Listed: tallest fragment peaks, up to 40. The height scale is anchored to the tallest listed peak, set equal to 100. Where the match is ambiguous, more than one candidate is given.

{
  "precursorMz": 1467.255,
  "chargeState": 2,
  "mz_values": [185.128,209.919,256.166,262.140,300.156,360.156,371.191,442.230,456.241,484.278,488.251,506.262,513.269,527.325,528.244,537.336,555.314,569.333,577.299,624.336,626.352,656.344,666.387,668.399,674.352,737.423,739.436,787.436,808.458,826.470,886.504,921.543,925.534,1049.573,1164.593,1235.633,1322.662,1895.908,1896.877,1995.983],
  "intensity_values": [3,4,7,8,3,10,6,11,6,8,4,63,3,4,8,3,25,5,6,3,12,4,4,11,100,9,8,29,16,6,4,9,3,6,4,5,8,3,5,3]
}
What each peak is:
- 185.128: b(2)
- 256.166: b(3)
- 262.140: y(2)
- 300.156: internal-AVE
- 360.156: internal-PFD
- 371.191: internal-AAVE
- 484.278: b(5)
- 488.251: y(4)-H2O
- 506.262: y(4)
- 528.244: internal-PAPFD
- 555.314: b(6)
- 577.299: y(5)
- 656.344: y(6)-H2O
- 668.399: b(7)
- 674.352: y(6)
- 739.436: b(8)
- 787.436: y(7)
- 808.458: b(9)-H2O
- 826.470: b(9)
- 886.504: y(8)
- 921.543: b(10)-H2O
- 1049.573: y(9)
- 1164.593: y(10)
- 1235.633: y(11)
- 1322.662: y(12)
- 1895.908: y(17)
First choice: IAAVEAIASLVSEDELSADYVIPAPFDK - near certain, 99%
PTMs: none
Formula: C133H209N29O45
Bonds covered: 18 of 27
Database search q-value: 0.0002
Source protein: Bifunctional malic/malolactic enzyme (ytsJ, O34962)
Location: 342-369
Taxon: Bacillus subtilis
Neutral mass: 2932.495 Da
Residues whose order the peaks leave open: I1-A2, V4-E5, L10-V11, S12-L16, P25-F26, D27-K28

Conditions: In terms of species, the sample is from Bacillus subtilis subsp. subtilis str. 168. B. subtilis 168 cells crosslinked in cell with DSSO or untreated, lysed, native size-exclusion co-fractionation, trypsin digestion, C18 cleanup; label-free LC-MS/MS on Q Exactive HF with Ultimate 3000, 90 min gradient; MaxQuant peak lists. The sample: strain: 168. Proteins were proteolysed with trypsin.